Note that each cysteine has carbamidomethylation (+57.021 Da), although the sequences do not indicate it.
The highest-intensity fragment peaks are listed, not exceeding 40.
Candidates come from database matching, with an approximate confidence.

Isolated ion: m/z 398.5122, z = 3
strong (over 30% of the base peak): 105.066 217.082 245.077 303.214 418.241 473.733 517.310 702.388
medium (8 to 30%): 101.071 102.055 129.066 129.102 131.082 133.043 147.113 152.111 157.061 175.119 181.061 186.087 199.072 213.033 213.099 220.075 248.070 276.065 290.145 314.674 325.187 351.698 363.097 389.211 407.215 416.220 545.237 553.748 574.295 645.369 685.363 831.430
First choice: SCDEGQVDRK, probability 99%
Modified residues: only the fixed ones; Elemental formula: C45H76N16O20S; Precursor error: +0.4 ppm; Intensity explained: 70%; Bond coverage: 9 of 9; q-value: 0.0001; From protein: Uncharacterized protein (AXG93_1865s1070, A0A176WG96); Residues: 317-326; Protein's organism: Marchantia polymorpha; Measured neutral mass: 1192.515 Da
Matched peaks:
517.310  y4
473.733  y8²⁺
702.388  y6
217.082  int DE-CO
418.241  y3
303.214  y2
245.077  int DE
351.698  y6²⁺
407.215  y7-H2O²⁺
248.070  b2
129.102  y1-H2O
152.111  y2²⁺
133.043  imm. C(cam)
416.220  y7²⁺
276.065  int CD
553.748  y9²⁺
102.055  imm. E
314.674  y5-NH3²⁺
147.113  y1
220.075  a2
685.363  y6-NH3
186.087  int GQ
545.237  y9-NH3²⁺
101.071  imm. Q
363.097  b3
645.369  y5
831.430  y7

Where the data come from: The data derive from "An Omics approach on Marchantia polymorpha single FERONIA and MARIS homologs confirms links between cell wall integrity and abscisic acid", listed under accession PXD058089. The sample was obtained from Marchantia polymorpha. Experimental condition: run type: fraction series; material: thallus with rhizoids; pooled conditions: Tak-1, Tak-2, Mpfer-1, Mpmri-1; extract: strong cation exchange fractionation; fraction: SCX fraction 6. The proteins were cleaved with trypsin. Spectra from Q Exactive Plus, fragmentation method HCD.